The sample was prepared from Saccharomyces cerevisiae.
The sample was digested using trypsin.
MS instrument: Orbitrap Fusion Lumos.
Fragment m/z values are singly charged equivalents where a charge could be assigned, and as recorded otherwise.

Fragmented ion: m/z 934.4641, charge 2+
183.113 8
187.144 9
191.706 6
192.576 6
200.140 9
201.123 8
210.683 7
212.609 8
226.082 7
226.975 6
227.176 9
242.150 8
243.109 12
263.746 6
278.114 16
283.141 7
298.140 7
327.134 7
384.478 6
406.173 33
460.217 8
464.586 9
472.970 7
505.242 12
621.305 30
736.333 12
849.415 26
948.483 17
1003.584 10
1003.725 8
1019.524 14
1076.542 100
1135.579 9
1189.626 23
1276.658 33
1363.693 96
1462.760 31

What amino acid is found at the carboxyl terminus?
Arginine, symbol R.

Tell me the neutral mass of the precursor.
Computed: 1866.914 Da. Method: (m/z − 1.00728) × 2.

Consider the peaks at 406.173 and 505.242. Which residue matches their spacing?
Difference 99.069, in line with valine (V) (residue mass 99.068).

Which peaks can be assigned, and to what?
  621.305 y5
  736.333 y6
  948.483 y8
  1076.542 y10
  1189.626 y11
  1276.658 y12
  1363.693 y13
  1462.760 y14
  278.114 b2
  406.173 b3
  505.242 b4
  849.415 b8
  1019.524 b10
  183.113 internal SL-H2O
  201.123 internal SL
  242.150 internal LGA
  243.109 internal NQ

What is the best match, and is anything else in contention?
YNQVSSLGAVLDMVTDR, probability 99%